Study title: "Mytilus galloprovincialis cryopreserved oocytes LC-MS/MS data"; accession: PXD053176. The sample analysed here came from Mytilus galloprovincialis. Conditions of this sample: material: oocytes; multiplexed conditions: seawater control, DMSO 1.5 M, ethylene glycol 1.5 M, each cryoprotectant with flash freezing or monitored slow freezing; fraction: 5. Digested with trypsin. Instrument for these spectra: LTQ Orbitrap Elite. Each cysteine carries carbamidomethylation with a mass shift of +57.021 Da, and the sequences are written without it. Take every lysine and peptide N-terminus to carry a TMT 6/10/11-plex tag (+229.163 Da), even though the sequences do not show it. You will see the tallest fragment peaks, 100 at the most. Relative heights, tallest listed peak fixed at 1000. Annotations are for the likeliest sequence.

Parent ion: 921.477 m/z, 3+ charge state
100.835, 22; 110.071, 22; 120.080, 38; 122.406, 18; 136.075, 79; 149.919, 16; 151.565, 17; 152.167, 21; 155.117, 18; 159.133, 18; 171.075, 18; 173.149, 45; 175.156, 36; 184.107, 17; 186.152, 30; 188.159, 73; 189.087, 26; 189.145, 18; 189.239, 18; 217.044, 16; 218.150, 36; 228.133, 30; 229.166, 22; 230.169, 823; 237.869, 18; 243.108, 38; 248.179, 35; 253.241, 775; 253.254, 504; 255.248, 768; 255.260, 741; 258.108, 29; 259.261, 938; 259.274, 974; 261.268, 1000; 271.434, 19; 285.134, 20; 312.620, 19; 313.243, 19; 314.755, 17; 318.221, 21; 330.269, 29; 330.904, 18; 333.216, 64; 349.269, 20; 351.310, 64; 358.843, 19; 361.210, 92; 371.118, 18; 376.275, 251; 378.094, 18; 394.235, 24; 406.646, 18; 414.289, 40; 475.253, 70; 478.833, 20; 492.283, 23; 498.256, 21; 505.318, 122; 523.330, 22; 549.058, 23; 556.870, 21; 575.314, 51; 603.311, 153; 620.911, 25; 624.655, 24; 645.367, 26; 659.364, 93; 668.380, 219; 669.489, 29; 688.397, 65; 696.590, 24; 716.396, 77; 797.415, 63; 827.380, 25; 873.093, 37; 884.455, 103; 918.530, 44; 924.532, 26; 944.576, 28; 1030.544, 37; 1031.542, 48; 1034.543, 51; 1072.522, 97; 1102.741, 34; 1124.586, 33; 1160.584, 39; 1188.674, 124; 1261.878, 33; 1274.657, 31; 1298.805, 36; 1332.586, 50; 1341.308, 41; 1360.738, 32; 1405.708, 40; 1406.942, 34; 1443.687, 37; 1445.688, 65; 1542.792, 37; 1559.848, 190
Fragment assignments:
ion	m/z
y1 +K	376.275
y2 +E	505.318
y3 +Y	668.380
y4 +E	797.415
y5 +S	884.455
y10	1445.688
b1 +M	361.210
b2 +N	475.253
b3 +Q	603.311
b4 +I	716.396
b6 +KD	1188.674
b7²⁺ +E	659.364
b9 +IE	1559.848
a1	333.216
a3	575.314
a4	688.397
Imm-Y	136.075
intact tag	230.169
Candidate sequences: {"MNQIKDEIEMSTSEYEK": "99%"}
Calculated monoisotopic mass: 2761.4123 Da | Share of listed intensity explained: 25% | Bond coverage: 12 of 16 | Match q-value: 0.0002 | Source protein: Chaperonin GroEL (MGAL_10B065034, A0A8B6GSX9) | Position in protein: 369-385 | Precursor neutral mass: 2761.409 Da